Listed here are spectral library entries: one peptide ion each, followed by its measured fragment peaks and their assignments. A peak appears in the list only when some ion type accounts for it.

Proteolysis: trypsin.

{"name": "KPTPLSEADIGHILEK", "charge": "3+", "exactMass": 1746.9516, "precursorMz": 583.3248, "peak_mz": [129.102, 130.086, 147.113, 167.093, 171.113, 181.097, 183.149, 187.071, 195.088, 199.107, 201.124, 209.128, 211.143, 223.155, 226.155, 251.150, 258.145, 276.155, 298.176, 308.171, 327.202, 389.239, 421.254, 423.198, 502.322, 537.346, 606.361, 613.279, 624.370, 639.384, 696.405, 753.416, 809.490, 824.443, 921.464, 922.450, 924.514, 939.478, 995.549, 1109.582, 1124.601, 1211.628], "intensity": [958, 477, 548, 94, 328, 93, 417, 50, 278, 224, 139, 203, 204, 50, 632, 82, 231, 237, 94, 481, 167, 333, 199, 95, 308, 148, 122, 200, 133, 223, 999, 326, 278, 99, 52, 120, 323, 566, 231, 184, 115, 290], "ann": ["y_1-H2O", "y_1-NH3", "y_1", "int. GH-CO", "int. IG", "int. PT-H2O", "int. PL-CO", "int. AD", "int. GH", "int. PT", "int. LS", "b_2-NH3", "int. PL", "int. HI-CO", "b_2", "int. HI", "y_2-H2O", "y_2", "int. PLS", "int. IGH", "b_3", "y_3", "int. IGHI", "int. DIGH", "y_4", "b_5", "b_6-H2O", "int. PLSEAD", "b_6", "y_5", "y_6", "b_7", "y_7", "b_8", "b_9-H2O", "b_9-NH3", "y_8", "b_9", "y_9", "b_11", "y_10", "y_11"]}
Conf.: 99%

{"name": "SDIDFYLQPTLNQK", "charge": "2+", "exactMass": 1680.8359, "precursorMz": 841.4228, "peak_mz": [120.081, 136.076, 147.113, 201.124, 203.066, 226.119, 229.118, 235.108, 242.150, 243.110, 258.145, 263.103, 275.171, 277.154, 283.143, 311.140, 344.145, 372.187, 389.214, 413.167, 426.166, 426.234, 431.176, 502.296, 539.251, 550.247, 554.293, 578.247, 682.386, 683.375, 700.398, 741.306, 810.442, 811.435, 828.445, 941.539, 1104.611, 1349.655, 1366.709], "intensity": [173, 162, 43, 86, 210, 99, 136, 78, 70, 38, 46, 126, 36, 41, 43, 68, 37, 39, 207, 36, 151, 69, 177, 85, 36, 38, 85, 122, 85, 132, 999, 43, 117, 410, 42, 259, 212, 36, 56], "ann": ["immonium F", "immonium Y", "y_1", "int. DI-CO", "b_2", "int. QP", "int. DI", "int. DF-CO", "int. LQ", "int. NQ", "y_2-NH3", "int. DF", "y_2", "int. YL", "int. FY-CO", "int. FY", "int. DID", "y_3-NH3", "y_3", "b_4-H2O", "int. DFY", "int. PTLN", "b_4", "y_4", "int. IDFY", "a_5", "int. PTLNQ", "b_5", "y_6-H2O", "y_6-NH3", "y_6", "b_6", "y_7-H2O", "y_7-NH3", "y_7", "y_8", "y_9", "y_11-NH3", "y_11"]}
Conf.: 99%

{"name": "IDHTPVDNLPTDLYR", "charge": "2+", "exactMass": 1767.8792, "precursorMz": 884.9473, "peak_mz": [175.119, 197.129, 211.120, 239.114, 253.092, 314.132, 336.131, 338.181, 348.166, 354.140, 366.177, 439.230, 449.214, 451.266, 467.225, 539.286, 747.371, 760.363, 761.889, 764.392, 819.897, 875.946, 877.478, 991.520, 1005.500, 1106.552, 1205.611, 1302.668, 1403.713], "intensity": [55, 10, 19, 226, 64, 10, 19, 44, 99, 47, 323, 57, 121, 171, 290, 15, 15, 12, 49, 224, 15, 20, 43, 156, 36, 95, 36, 999, 127], "ann": ["y_1", "int. PV", "int. HT-CO", "int. HT", "int. DH", "int. PTD", "int. DHT-H2O", "y_2", "b_3-H2O", "int. DHT", "b_3", "a_4", "b_4-H2O", "y_3", "b_4", "int. PVDNL", "y_6-NH3", "b_7-H2O", "y_13-H2O^2", "y_6", "y_14-NH3^2", "precursor-H2O^2", "y_7", "y_8", "b_9", "y_9", "y_10", "y_11", "y_12"]}
Conf.: 99%

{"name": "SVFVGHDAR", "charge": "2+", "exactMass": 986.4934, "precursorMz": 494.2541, "peak_mz": [72.081, 110.071, 120.081, 158.093, 159.113, 167.093, 175.119, 187.108, 195.088, 246.156, 249.625, 278.135, 304.164, 310.115, 327.670, 334.175, 361.181, 401.204, 498.242, 538.236, 555.263, 654.331, 801.400], "intensity": [167, 65, 769, 17, 999, 32, 140, 440, 40, 519, 69, 135, 30, 46, 132, 198, 78, 242, 82, 34, 666, 261, 372], "ann": ["immonium V", "immonium H", "immonium F", "y_1-NH3", "a_2", "int. GH-CO", "y_1", "b_2", "int. GH", "y_2", "y_4^2", "y_5^2", "int. FVG", "int. GHD", "y_6^2", "b_3", "y_3", "y_7^2", "y_4", "y_5-NH3", "y_5", "y_6", "y_7"]}
Conf.: 99%

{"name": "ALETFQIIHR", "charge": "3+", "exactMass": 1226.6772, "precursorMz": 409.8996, "peak_mz": [86.096, 101.071, 102.055, 110.071, 120.081, 157.134, 158.093, 175.119, 185.129, 203.102, 213.088, 215.139, 231.096, 243.135, 276.134, 294.165, 295.152, 312.177, 377.181, 425.261, 538.346, 649.381, 666.406], "intensity": [999, 85, 23, 56, 404, 501, 14, 230, 100, 14, 33, 29, 17, 22, 103, 15, 26, 132, 23, 190, 221, 59, 137], "ann": ["immonium L/I", "immonium Q", "immonium E", "immonium H", "immonium F", "a_2", "y_1-NH3", "y_1", "b_2", "int. ET-CO", "int. ET-H2O", "int. LE-CO", "int. ET", "int. LE", "int. FQ", "y_2-H2O", "y_2-NH3", "y_2", "int. TFQ", "y_3", "y_4", "y_5-NH3", "y_5"]}
Conf.: 99%

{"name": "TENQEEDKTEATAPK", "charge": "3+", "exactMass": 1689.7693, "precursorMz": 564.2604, "peak_mz": [129.100, 203.101, 226.156, 231.097, 244.162, 398.236, 423.243, 473.191, 558.255, 609.793, 616.336, 664.812, 665.319, 699.367, 717.367, 795.373, 960.503, 1071.532, 1200.584, 1443.687, 1460.687, 1690.778], "intensity": [75, 530, 93, 409, 369, 70, 56, 64, 100, 105, 63, 56, 66, 81, 107, 127, 69, 63, 97, 102, 999, 585], "ann": ["y_1-H2O", "a_2", "y_2-H2O", "b_2", "y_2", "y_4-H2O", "y_8^2", "b_4", "precursor-H2O^3", "y_11^2", "y_6", "y_12-H2O^2", "y_12-NH3^2", "y_7-H2O", "y_7", "y_14^2", "y_9", "y_10-H2O", "y_11-H2O", "y_13-NH3", "y_13", "precursor"]}
Conf.: 99%